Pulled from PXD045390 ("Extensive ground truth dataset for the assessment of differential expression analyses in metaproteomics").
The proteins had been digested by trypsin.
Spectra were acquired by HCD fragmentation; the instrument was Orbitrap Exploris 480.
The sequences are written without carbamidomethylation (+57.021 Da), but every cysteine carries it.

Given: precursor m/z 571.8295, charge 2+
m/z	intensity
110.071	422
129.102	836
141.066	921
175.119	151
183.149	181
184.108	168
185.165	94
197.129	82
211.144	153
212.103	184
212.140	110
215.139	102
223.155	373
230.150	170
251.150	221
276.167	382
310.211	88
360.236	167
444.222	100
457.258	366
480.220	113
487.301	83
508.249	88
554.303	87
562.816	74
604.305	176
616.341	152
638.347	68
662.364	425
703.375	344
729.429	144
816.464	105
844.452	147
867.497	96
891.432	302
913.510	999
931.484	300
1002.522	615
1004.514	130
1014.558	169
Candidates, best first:
#1 KTPIVVNDTR (99%)
Theoretical neutral mass: 1141.6455 Da
Bonds covered: 7 of 9
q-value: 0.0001
Measured neutral mass: 1141.644 Da
Residues the ladder does not order: V6-D8
Peak annotations: 175.119 -> y1; 212.140 -> b2-H2O; 230.150 -> b2; 276.167 -> y2; 310.211 -> int PIV; 457.258 -> y8^2+; 604.305 -> y5; 638.347 -> int PIVVND; 703.375 -> y6; 816.464 -> y7; 867.497 -> b8; 913.510 -> y8; 1014.558 -> y9
Probably mixed in: HINDPYVQR [z=2] - 251.150 -> b2; 480.220 -> b4; 662.364 -> y5; 891.432 -> y7; 1004.514 -> y8